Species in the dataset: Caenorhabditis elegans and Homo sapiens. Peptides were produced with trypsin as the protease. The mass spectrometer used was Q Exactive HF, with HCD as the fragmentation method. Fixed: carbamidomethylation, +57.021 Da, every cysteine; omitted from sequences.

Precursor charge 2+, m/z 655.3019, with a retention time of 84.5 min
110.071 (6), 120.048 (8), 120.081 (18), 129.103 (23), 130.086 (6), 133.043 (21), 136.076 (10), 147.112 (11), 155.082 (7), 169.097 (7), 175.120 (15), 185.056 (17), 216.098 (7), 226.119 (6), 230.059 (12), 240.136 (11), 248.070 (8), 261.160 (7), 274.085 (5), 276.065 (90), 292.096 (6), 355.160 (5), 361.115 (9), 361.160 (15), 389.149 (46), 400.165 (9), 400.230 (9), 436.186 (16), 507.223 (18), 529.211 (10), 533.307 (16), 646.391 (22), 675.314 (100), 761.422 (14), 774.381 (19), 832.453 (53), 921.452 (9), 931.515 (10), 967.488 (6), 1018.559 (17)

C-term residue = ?
Lysine (K)

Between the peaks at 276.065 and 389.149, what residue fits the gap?
Spacing 113.084 -> leucine or isoleucine (L/I), residue mass 113.084.

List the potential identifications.
CDIFVPAACEK
Reliability: 99%
Competing matches: none in contention

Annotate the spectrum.
- imm. F, 120.081
- y1-H2O, 129.103
- y1-NH3, 130.086
- a1, 133.043
- y1, 147.112
- int PA, 169.097
- int PAA, 240.136
- a2, 248.070
- int IF, 261.160
- b2, 276.065
- int ACE, 361.115
- b3, 389.149
- int PAAC, 400.165
- y3, 436.186
- y4, 507.223
- int PAACE, 529.211
- y6, 675.314
- y7, 774.381
- y8, 921.452

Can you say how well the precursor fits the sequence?
Taking 655.2994 as the calculated m/z, the error equals +3.8 ppm.

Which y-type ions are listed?
y1, y3, y4, y6, y7 and y8.

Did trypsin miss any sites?
Zero missed sites.